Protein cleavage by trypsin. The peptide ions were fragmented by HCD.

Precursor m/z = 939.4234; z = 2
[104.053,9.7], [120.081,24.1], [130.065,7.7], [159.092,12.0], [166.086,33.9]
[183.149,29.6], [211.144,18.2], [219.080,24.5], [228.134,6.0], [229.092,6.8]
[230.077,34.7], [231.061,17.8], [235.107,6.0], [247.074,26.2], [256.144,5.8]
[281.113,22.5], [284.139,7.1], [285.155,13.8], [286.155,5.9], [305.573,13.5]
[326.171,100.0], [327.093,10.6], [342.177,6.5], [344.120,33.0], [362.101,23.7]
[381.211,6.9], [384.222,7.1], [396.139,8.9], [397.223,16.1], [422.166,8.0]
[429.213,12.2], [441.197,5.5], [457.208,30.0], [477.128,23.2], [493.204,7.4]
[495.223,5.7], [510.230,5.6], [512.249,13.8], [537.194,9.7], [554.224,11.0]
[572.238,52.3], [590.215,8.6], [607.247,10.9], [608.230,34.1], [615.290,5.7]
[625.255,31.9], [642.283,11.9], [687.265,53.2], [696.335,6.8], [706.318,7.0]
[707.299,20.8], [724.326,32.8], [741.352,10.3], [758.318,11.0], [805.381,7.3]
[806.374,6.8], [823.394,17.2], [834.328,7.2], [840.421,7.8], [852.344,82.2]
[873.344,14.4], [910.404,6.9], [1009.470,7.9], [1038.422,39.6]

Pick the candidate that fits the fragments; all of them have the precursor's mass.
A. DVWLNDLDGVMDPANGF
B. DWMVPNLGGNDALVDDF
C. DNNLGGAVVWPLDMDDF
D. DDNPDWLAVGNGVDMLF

C, DNNLGGAVVWPLDMDDF.

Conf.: 0.98
Annotated peaks: y1+ 166.086, y2+ 281.113, y3+ 396.139, y7+ 852.344, y8+ 1038.422, b2+ 230.077, b3+ 344.120, b4+ 457.208, b7+ 642.283, b8+ 741.352, b9+ 840.421, y7-H2O+ 834.328, b3-NH3+ 327.093, b6-NH3+ 554.224, b7-NH3+ 625.255, b8-NH3+ 724.326, b9-NH3+ 823.394, b10-NH3+ 1009.470, int. PL-CO 183.149, int. PL 211.144, int. DM-CO 219.080, int. NL 228.134, int. NN 229.092, int. DD 231.061, int. DM 247.074, int. WP-CO 256.144, int. WP 284.139, int. NLG 285.155, int. VW 286.155, int. PLD 326.171, int. NNL 342.177, int. DMD 362.101, int. WPL 397.223, int. DMDD 477.128, int. WPLD 512.249, int. PLDMD 572.238, int. PLDMDD 687.265, M immonium 104.053, F immonium 120.081, W immonium 159.092